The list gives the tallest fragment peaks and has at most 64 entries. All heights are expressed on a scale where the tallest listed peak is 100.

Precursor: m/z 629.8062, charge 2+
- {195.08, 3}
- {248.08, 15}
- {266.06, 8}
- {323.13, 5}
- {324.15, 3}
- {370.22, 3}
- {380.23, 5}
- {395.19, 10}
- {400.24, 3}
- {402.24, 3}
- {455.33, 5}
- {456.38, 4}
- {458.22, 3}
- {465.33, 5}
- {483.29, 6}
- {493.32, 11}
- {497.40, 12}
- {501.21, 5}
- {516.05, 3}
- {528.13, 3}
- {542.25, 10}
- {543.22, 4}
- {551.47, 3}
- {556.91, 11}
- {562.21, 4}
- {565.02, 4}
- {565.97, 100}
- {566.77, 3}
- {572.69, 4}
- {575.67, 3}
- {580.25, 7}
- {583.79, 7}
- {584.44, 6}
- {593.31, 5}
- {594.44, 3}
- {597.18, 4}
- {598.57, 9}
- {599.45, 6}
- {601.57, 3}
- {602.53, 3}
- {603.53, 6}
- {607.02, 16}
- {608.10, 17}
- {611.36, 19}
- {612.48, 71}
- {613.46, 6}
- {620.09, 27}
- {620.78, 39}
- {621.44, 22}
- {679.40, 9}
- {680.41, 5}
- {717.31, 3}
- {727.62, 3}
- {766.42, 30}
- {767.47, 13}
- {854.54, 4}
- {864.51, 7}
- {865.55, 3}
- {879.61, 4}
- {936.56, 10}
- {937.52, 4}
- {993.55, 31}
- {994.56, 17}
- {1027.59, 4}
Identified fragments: {"y10^2": 565.97, "precursor-H2O^2": 620.78, "y9": 993.55, "y6": 766.42, "y9 M+1": 994.56, "b3-H2O": 248.08, "y6 M+1": 767.47, "y9^2": 497.40, "y10-H2O^2": 556.91, "b6": 493.32, "y4": 542.25, "y8": 936.56, "y3": 395.19, "y5": 679.40, "b3": 266.06, "b9": 864.51, "b7": 580.25, "a6": 465.33, "b5": 380.23, "b4": 323.13, "y4 M+1": 543.22, "y8 M+1": 937.52, "y7": 879.61, "b10": 1027.59, "b8": 717.31, "b9 M+1": 865.55}
Interpretation: GAHGGISHFYGR [0.99]
PTMs: none; Molecular formula: C56H79N19O15; Monoisotopic mass: 1257.6003 Da; Error: -1.9 ppm; Explained intensity: 55%; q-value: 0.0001; Neutral mass: 1257.598 Da

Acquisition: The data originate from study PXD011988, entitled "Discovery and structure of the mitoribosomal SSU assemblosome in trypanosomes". The analysed material came from Trypanosoma brucei brucei TREU927. Reduction (TCEP), alkylation (iodoacetamide), Lys-C and trypsin digestion, Sep-Pak tC18 cleanup; LC-MS/MS on LTQ Orbitrap Elite, 120,000 resolution MS1, ion trap fragmentation. Experimental condition: strain: TREU927; material: affinity-purified mitoribosomal small subunit assembly intermediate. The sample was digested using trypsin. Source instrument: LTQ Orbitrap Elite. Fragment masses are of low resolution, good to about 0.5 m/z.